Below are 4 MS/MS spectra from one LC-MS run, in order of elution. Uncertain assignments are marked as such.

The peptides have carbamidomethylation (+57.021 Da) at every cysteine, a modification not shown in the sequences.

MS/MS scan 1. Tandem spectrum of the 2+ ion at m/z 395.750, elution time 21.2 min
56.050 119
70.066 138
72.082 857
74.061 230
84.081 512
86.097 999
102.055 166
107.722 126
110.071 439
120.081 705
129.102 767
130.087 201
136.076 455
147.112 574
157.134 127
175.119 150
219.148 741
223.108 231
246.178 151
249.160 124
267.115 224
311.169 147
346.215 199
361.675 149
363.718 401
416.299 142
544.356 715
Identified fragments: nothing assigned
Putative peptide: unidentified

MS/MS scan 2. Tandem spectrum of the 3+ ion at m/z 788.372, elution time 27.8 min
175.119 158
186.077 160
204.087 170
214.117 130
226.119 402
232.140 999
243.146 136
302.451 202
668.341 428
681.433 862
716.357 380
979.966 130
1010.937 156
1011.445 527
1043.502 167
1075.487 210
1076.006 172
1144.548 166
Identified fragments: nothing assigned
Putative peptide: none found

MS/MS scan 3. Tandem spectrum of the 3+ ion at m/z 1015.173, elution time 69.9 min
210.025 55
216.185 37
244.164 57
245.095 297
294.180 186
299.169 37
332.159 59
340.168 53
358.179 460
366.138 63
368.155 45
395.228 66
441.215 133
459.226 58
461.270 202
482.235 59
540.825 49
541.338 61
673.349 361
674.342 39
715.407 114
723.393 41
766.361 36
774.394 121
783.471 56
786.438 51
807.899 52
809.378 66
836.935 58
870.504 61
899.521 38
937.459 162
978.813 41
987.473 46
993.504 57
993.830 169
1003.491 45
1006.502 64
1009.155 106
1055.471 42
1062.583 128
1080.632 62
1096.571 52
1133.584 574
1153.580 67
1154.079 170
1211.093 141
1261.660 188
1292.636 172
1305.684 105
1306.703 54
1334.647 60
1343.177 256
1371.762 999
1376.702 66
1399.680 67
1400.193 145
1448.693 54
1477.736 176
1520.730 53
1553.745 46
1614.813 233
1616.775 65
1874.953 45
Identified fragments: nothing assigned
Putative peptide: no confident match
Several fragments fit a peptide of similar m/z: M[+15.9949]PITYDNGFLFIHTDKPVYTPDQSVK [z=3] - b2 245.10, b3 358.18, b4 459.23, y4 461.27, y6 673.35, y7 774.39, y8 937.46, y10 1133.58, y12 1376.70, y14 1614.81, y16 1874.95

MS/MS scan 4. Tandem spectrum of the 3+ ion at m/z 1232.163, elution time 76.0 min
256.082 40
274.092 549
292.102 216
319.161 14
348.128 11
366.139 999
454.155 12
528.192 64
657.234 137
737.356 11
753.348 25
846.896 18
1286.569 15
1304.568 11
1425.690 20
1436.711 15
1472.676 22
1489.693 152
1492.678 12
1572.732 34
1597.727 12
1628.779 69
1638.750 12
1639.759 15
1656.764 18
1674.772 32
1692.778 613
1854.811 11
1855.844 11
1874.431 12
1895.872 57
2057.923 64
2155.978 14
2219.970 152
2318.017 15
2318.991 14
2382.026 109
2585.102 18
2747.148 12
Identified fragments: nothing assigned
Putative peptide: not identified

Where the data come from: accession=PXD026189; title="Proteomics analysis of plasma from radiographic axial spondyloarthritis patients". The sample comes from Homo sapiens. The sample: material: depleted plasma; treatment: adalimumab; clinical group: axial spondyloarthritis, responder. Peptides were produced with trypsin as the protease. Acquisition instrument: Q Exactive HF.